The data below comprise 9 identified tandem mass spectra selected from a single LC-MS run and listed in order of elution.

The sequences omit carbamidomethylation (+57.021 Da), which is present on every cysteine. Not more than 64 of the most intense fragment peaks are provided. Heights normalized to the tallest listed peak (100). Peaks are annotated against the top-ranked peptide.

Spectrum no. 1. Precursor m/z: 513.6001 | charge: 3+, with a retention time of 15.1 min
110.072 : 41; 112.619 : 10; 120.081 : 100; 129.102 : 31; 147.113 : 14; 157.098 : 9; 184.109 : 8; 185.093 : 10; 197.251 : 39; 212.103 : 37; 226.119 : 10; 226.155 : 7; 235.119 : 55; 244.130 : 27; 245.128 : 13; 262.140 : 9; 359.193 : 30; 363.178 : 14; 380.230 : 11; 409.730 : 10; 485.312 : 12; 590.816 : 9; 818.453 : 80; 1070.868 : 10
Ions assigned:
147.113: y1 +K
262.140: y2 +D
359.193: y3 +P
818.453: y7
409.730: y7++
245.128: b2 +FP
129.102: y1-H2O
244.130: y2-H2O
184.109: internal PN-CO
212.103: internal PN
226.119: internal QP
226.155: internal PK
235.119: internal PH
363.178: internal PHQ
110.072: Imm-H
120.081: Imm-F
Top hit: FPNPHQPPKHPDK
Confidence in the match: 0.90
Mass error: -0.3 ppm; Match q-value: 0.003

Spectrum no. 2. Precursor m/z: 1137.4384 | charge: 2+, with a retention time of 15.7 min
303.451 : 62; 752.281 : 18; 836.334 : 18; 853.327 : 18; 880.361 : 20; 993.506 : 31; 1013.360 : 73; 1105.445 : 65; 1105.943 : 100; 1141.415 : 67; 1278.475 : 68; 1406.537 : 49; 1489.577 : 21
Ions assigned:
752.281: y5
853.327: y6 +T
1013.360: y7 +C
1141.415: y8 +Q
1278.475: y9 +H
1406.537: y10 +Q
1489.577: y11-CH4SO
1105.445: prec-CH4SO++
1105.943: prec-CH4SO++ iso1
Top hit: YSAEAQAM[Oxidation]QHQCTCCQER
Confidence in the match: 0.90
Mass error: -4.2 ppm; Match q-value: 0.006

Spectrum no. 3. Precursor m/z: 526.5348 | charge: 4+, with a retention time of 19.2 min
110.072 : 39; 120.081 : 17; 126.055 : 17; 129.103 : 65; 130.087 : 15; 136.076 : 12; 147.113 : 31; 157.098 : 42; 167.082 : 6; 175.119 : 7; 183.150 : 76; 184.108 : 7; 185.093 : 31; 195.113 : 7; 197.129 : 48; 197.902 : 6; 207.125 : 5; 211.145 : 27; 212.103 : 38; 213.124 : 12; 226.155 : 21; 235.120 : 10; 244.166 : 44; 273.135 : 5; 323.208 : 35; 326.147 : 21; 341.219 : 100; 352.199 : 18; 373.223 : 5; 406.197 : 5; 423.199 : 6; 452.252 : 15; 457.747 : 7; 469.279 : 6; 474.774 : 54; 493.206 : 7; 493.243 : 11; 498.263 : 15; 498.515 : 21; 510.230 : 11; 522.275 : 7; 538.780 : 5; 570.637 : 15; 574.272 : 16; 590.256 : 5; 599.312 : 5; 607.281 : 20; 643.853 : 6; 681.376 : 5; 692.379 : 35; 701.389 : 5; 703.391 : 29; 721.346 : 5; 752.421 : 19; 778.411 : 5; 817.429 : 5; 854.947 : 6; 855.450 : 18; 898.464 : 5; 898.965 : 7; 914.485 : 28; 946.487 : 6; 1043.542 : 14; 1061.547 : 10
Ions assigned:
147.113: y1 +K
244.166: y2 +P
341.219: y3 +P
469.279: y4 +Q
703.391: y6 +PH
352.199: y6++
457.747: y8++ +PN
1061.547: y9 +F
692.379: y12++ +PPK
854.947: y15++ +PNN
898.464: y16++ +S
599.312: y16+++
498.263: y18++++ +PP
211.145: b2 +LP
817.429: b8
914.485: b9 +P
643.853: b12++ +KFP
129.103: y1-H2O
130.087: y1-NH3
226.155: y2-H2O
323.208: y3-H2O
452.252: y4-NH3
183.150: a2
522.275: prec-NH3++++
157.098: internal PS-CO
167.082: internal PS-H2O
184.108: internal PN-CO
185.093: internal PS
195.113: internal PP
207.125: internal PH-CO
212.103: internal PN
235.120: internal PH
326.147: internal PNN
373.223: internal PKF
423.199: internal PNNP
493.243: internal PPSPN
510.230: internal PSPNN
574.272: internal PNPHQ
607.281: internal PPSPNN
681.376: internal PPKFPN
110.072: Imm-H
120.081: Imm-F
498.515: y18++++ iso1
898.965: y16++ iso1
Top hit: LPPSPNNPPKFPNPHQPPK
Confidence in the match: 0.99
Mass error: +1.9 ppm; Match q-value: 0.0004

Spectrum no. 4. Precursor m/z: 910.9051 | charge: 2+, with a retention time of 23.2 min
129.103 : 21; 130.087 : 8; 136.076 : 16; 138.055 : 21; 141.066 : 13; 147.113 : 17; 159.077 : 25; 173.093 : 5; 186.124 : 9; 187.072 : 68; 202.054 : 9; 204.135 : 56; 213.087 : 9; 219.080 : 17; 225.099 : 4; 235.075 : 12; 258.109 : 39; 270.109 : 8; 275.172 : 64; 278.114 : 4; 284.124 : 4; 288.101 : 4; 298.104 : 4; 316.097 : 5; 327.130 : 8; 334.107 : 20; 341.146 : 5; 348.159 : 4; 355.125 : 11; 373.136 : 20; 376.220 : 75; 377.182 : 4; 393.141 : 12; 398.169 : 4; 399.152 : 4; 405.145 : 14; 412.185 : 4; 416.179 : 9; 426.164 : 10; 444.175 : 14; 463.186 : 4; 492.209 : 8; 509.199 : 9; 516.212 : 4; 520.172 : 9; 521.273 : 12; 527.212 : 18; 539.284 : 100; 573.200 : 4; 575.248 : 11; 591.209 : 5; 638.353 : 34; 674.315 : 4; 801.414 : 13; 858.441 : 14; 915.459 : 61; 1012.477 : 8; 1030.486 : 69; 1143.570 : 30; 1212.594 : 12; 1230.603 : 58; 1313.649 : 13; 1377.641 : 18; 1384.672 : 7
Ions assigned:
147.113: y1 +K
204.135: y2 +G
275.172: y3 +A
376.220: y4 +T
539.284: y5 +Y
638.353: y6 +V
801.414: y7 +Y
858.441: y8 +G
915.459: y9 +G
1030.486: y10 +D
1143.570: y11 +L
1230.603: y12 +S
1377.641: y13 +M[Oxidation]
187.072: b2 +GE
258.109: b3 +A
373.136: b4 +D
444.175: b5 +A
591.209: b6 +M[Oxidation]
129.103: y1-H2O
130.087: y1-NH3
186.124: y2-H2O
521.273: y5-H2O
1012.477: y10-H2O
1212.594: y12-H2O
1313.649: y13-CH4SO
1384.672: y14-CH4SO
355.125: b4-H2O
426.164: b5-H2O
527.212: b6-CH4SO
573.200: b6-H2O
159.077: a2
416.179: a5
173.093: internal TA
219.080: internal AM[Oxidation]
235.075: internal M[Oxidation]S
278.114: internal GGY
334.107: internal DAM[Oxidation]
348.159: internal M[Oxidation]SL
377.182: internal GGYV
393.141: internal DGGY
405.145: internal ADAM[Oxidation]
463.186: internal M[Oxidation]SLD
136.076: Imm-Y
Top hit: GEADAM[Oxidation]SLDGGYVYTAGK
Confidence in the match: 0.99
Mass error: +1.2 ppm; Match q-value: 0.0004

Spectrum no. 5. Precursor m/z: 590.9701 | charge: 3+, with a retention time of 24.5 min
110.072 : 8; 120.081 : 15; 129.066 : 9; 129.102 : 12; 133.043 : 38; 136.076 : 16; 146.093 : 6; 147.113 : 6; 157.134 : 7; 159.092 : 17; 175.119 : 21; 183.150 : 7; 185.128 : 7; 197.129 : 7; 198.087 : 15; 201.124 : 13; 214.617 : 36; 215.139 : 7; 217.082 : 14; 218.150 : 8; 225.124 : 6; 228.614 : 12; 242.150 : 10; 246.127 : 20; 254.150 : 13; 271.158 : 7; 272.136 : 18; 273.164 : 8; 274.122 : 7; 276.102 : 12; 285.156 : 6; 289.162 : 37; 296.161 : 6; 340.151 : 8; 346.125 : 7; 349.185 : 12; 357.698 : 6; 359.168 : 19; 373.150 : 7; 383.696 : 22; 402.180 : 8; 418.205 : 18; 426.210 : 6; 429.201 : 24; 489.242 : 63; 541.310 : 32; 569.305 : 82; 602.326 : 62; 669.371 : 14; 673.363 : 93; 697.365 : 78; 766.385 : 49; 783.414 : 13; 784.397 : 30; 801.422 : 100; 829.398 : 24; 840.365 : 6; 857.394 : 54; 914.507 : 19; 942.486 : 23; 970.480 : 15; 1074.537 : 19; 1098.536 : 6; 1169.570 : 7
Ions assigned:
175.119: y1 +R
289.162: y2 +N
418.205: y3 +E
489.242: y4 +A
602.326: y5 +I
673.363: y6 +A
801.422: y7 +Q
914.507: y8 +I
1074.537: y9 +C
272.136: b2 +RD
359.168: b3 +S
228.614: b4++ +P
569.305: b5 +I
285.156: b5++
697.365: b6 +Q
349.185: b6++
857.394: b7 +C
429.201: b7++
970.480: b8 +I
1098.536: b9 +Q
1169.570: b10 +A
783.414: y7-H2O
784.397: y7-NH3
840.365: b7-NH3
541.310: a5
669.371: a6
829.398: a7
942.486: a8
157.134: internal AI-CO
185.128: internal AI
242.150: internal IQ
246.127: internal CI-CO
274.122: internal CI
402.180: internal IQC
133.043: Imm-C(cam)
Top hit: RDSPIQCIQAIAENR
Confidence in the match: 0.99
Mass error: +2.4 ppm; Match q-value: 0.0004

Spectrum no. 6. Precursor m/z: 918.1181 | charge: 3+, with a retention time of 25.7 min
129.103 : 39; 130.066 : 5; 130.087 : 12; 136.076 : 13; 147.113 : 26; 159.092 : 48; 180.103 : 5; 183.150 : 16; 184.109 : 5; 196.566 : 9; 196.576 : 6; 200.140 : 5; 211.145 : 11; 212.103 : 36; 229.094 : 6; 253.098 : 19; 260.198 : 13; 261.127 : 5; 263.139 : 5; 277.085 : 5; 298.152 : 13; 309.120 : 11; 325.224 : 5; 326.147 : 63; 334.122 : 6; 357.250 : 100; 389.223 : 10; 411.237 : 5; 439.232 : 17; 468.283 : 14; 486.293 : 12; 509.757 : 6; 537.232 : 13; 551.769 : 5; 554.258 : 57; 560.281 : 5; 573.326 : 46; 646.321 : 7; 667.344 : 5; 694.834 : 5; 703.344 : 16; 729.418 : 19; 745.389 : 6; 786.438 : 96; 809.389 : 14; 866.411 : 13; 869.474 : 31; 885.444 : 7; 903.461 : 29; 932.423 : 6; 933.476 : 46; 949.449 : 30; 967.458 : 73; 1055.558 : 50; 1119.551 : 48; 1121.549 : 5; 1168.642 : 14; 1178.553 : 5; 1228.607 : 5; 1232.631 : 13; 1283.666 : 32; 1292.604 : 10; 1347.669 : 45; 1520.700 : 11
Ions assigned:
147.113: y1 +K
260.198: y2 +L
357.250: y3 +P
486.293: y4 +E
573.326: y5 +S
729.418: y7 +GV
786.438: y8 +G
933.476: y9 +M[Oxidation]
1119.551: y10 +W
560.281: y10++
1232.631: y11 +I
1347.669: y12 +D
389.223: b3 +KLM[Oxidation]
646.321: b5 +EQ
809.389: b6 +Y
866.411: b7 +G
967.458: b8 +T
1178.553: b10 +PN
1292.604: b11 +N
703.344: b12++ +I
1520.700: b13 +D
129.103: y1-H2O
130.087: y1-NH3
468.283: y4-H2O
869.474: y9-CH4SO
1055.558: y10-CH4SO
551.769: y10-NH3++
1168.642: y11-CH4SO
1283.666: y12-CH4SO
325.224: b3-CH4SO
745.389: b6-CH4SO
903.461: b8-CH4SO
949.449: b8-H2O
694.834: b12-NH3++
183.150: internal PL-CO
184.109: internal PN-CO
211.145: internal PL
212.103: internal PN
229.094: internal NN
261.127: internal LM[Oxidation]
277.085: internal M[Oxidation]E
326.147: internal PNN
334.122: internal WM[Oxidation]
439.232: internal PNNI
554.258: internal PNNID
667.344: internal PNNIDI
136.076: Imm-Y
159.092: Imm-W
Top hit: KLM[Oxidation]EQYGTPNNIDIWM[Oxidation]GGVSEPLK
Confidence in the match: 0.99
Mass error: +2.8 ppm; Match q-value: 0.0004

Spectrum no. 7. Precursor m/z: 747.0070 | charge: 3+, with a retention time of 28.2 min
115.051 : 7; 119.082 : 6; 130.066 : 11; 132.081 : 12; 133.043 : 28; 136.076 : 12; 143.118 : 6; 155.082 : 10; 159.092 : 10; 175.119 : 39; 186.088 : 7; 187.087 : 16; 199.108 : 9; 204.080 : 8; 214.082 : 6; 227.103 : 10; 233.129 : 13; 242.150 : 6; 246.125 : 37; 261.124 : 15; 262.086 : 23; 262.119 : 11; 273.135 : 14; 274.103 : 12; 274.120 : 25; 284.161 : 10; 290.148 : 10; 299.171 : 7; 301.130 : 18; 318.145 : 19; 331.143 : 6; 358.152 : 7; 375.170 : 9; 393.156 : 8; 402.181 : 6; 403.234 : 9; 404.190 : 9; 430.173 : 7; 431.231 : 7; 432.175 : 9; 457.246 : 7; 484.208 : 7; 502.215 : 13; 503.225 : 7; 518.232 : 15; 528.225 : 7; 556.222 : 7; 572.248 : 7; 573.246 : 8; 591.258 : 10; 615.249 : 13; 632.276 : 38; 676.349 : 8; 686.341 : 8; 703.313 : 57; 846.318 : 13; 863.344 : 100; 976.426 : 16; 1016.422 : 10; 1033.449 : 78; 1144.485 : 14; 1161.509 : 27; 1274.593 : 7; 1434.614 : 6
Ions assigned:
175.119: y1 +R
290.148: y2 +D
404.190: y3 +N
518.232: y4 +N
632.276: y5 +N
703.313: y6 +A
863.344: y7 +C
432.175: y7++
976.426: y8 +L
1033.449: y9 +G
1161.509: y10 +Q
1274.593: y11 +I
1434.614: y12 +C
274.120: b2 +SW
331.143: b3 +G
591.258: b5 +PY
615.249: y5-NH3
846.318: y7-NH3
1016.422: y9-NH3
1144.485: y10-NH3
572.248: y10-H2O++
573.246: b5-H2O
246.125: a2
155.082: internal GP
186.088: internal QG
233.129: internal PY-CO
242.150: internal IQ
261.124: internal PY
262.086: internal TC
299.171: internal IQG
318.145: internal GPY
375.170: internal ITC
402.181: internal CIQ
431.231: internal GPYI
133.043: Imm-C(cam)
136.076: Imm-Y
159.092: Imm-W
Top hit: SWGPYITCIQGLCANNNDR
Confidence in the match: 0.99
Mass error: +2.0 ppm; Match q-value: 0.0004

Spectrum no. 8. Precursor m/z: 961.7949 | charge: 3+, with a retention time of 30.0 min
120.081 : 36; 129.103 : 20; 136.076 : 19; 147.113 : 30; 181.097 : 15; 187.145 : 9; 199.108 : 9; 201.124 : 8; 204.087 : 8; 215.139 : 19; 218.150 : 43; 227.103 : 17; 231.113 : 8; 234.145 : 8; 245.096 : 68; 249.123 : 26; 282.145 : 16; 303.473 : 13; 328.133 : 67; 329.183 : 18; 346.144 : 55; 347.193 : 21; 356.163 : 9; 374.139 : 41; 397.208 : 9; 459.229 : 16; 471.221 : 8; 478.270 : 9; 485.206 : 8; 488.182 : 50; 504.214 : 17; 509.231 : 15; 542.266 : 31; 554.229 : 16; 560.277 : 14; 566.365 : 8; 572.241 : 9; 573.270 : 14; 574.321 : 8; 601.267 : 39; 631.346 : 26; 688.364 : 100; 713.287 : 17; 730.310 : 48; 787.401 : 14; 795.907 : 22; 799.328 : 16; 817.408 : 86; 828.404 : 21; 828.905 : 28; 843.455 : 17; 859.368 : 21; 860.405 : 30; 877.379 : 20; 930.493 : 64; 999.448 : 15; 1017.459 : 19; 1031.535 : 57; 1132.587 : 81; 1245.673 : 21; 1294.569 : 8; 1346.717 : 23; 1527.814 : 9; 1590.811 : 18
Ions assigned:
147.113: y1 +K
218.150: y2 +A
347.193: y3 +E
574.321: y5 +NL
631.346: y6 +G
688.364: y7 +G
817.408: y8 +E
930.493: y9 +L
1031.535: y10 +T
1132.587: y11 +T
1245.673: y12 +L
1346.717: y13 +T
1590.811: y15 +PM[Oxidation]
795.907: y15++
877.379: b7
129.103: y1-H2O
201.124: y2-NH3
329.183: y3-H2O
787.401: y15-NH3++
356.163: b3-H2O
485.206: b4-H2O
859.368: b7-H2O
249.123: a2
181.097: internal TP-H2O
187.145: internal TL-CO
199.108: internal TP
215.139: internal TL
227.103: internal PE
245.096: internal PM[Oxidation]
328.133: internal TPM[Oxidation]-H2O
346.144: internal TPM[Oxidation]
374.139: internal PEM[Oxidation]
459.229: internal PM[Oxidation]TL
488.182: internal PEM[Oxidation]N
504.214: internal EM[Oxidation]NL
560.277: internal PM[Oxidation]TLT
601.267: internal PEM[Oxidation]NL
730.310: internal PEM[Oxidation]NLE
120.081: Imm-F
Top hit: EFPEM[Oxidation]NLESVTPM[Oxidation]TLTTLEGGNLEAK
Confidence in the match: 0.99
Mass error: +2.2 ppm; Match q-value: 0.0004

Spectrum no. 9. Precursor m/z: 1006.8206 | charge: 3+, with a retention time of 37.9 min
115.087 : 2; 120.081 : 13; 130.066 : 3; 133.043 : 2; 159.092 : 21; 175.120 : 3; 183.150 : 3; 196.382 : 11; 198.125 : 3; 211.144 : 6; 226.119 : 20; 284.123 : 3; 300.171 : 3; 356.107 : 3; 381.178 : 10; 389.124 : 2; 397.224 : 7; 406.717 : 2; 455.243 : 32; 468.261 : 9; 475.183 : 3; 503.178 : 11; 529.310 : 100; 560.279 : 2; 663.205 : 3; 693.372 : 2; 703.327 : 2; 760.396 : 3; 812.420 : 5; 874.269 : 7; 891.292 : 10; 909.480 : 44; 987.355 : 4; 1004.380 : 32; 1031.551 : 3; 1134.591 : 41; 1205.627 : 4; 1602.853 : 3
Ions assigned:
175.120: y1 +R
529.310: y5
812.420: y8 +PAD
406.717: y8++
909.480: y9 +P
455.243: y9++
1134.591: y11 +PQ
1205.627: y12 +A
356.107: b3 +[Gln->pyro-Glu]-QED
503.178: b4 +F
663.205: b5 +C
891.292: b7 +NN
1004.380: b8 +L
874.269: b7-NH3
987.355: b8-NH3
475.183: a4
183.150: internal LP-CO
198.125: internal PQ-CO
211.144: internal LP
226.119: internal PQ
284.123: internal PAD
300.171: internal LW
381.178: internal PPAD
389.124: internal CNN
397.224: internal PLW
468.261: internal PLWA
693.372: internal PLWAPQ
120.081: Imm-F
133.043: Imm-C(cam)
159.092: Imm-W
Top hit: [Gln->pyro-Glu]-QEDFCNNLVNSLPLWAPQPPADPGSLR
Confidence in the match: 0.90
Mass error: +1.9 ppm; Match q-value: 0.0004

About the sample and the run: Sampled organism(s): Homo sapiens. Experimental condition: material: sputum. Cleavage enzyme: trypsin. MS instrument: Q Exactive HF.